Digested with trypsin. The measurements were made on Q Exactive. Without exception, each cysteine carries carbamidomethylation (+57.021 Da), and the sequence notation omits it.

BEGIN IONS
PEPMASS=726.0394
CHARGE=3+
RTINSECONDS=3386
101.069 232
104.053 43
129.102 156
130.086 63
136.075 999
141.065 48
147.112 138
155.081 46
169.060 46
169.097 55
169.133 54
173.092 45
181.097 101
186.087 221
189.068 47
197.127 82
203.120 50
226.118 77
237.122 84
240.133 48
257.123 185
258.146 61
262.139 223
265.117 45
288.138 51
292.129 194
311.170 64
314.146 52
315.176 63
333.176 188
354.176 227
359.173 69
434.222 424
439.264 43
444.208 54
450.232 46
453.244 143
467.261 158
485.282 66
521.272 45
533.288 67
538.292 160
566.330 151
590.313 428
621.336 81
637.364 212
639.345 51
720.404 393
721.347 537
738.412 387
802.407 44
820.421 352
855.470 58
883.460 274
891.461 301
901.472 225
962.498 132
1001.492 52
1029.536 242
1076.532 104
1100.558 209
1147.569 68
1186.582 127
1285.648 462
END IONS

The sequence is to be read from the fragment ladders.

Precursor: m/z 726.0394; charge: 3+; neutral mass: 2175.096 Da.

Reading from the C-terminal end, the y series starts at water plus a proton (19.018):
y1 147.112: +128.094 = K
y2 262.139: +115.027 = D
y3 333.176: +71.037 = A
y4 434.222: +101.046 = T
y5 533.288: +99.066 = V
y6 590.313: +57.025 = G
y7 721.347: +131.034 = M
y8 820.421: +99.074 = V
y9 891.461: +71.040 = A
y10 962.498: +71.037 = A
y11 1076.532: +114.034 = N
y12 1147.569: +71.037 = A
Last y ion to whole peptide (MH+): 1028.53 = a gap of unknown composition

b series, N-terminal residue first, counted from a proton (1.007):
b2 197.127: +196.120 = possibly P + V
b(n) 453.244: +256.117 = perhaps Q + Q
b(n) 566.330: +113.086 = L/I
b(n) 637.364: +71.034 = A
b(n) 738.412: +101.048 = T
b(n) 901.472: +163.060 = Y
b(n) 1029.536: +128.064 = Q
b(n) 1285.648: +256.112 = perhaps Q + Q

Together the steps give {196.120}{256.117}LATYQANAAVMGVTADK, with each open stretch written as its mass. Mass does not tell L from I, so L stands for either.

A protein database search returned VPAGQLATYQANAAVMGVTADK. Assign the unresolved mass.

VP weighs 196.121, for the gap of 196.120.
AGQ weighs 256.117, for the gap of 256.117.
Whole peptide: calculated 2175.099 Da, measured 2175.096.

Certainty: firm
Ions assigned: {"y(1)": 147.112, "y(2)": 262.139, "y(3)": 333.176, "y(4)": 434.222, "y(5)": 533.288, "y(6)": 590.313, "y(7)": 721.347, "y(8)": 820.421, "y(9)": 891.461, "y(10)": 962.498, "y(11)": 1076.532, "y(12)": 1147.569, "b(2)": 197.127, "b(5)": 453.244, "b(6)": 566.330, "b(7)": 637.364, "b(8)": 738.412, "b(9)": 901.472, "b(10)": 1029.536, "b(13)": 1285.648, "y(1)-H2O": 129.102, "y(1)-NH3": 130.086, "y(5)-H2O^2": 258.146, "y(8)-H2O": 802.407, "b(8)-H2O": 720.404, "b(9)-H2O": 883.460, "a(2)": 169.133, "int(AT-H2O)": 155.081, "int(PA)": 169.097, "int(AT)": 173.092, "int(GQ)": 186.087, "int(MG)": 189.068, "int(PAG)": 226.118, "int(TY-CO)": 237.122, "int(AGQ)": 257.123, "int(TY)": 265.117, "int(VMG)": 288.138, "int(YQ)": 292.129, "int(QAN)": 314.146, "int(PAGQ)": 354.176, "int(AVMG)": 359.173, "int(PAGQL)": 467.261, "int(PAGQLA)": 538.292, "imm Q": 101.069, "imm M": 104.053, "imm Y": 136.075}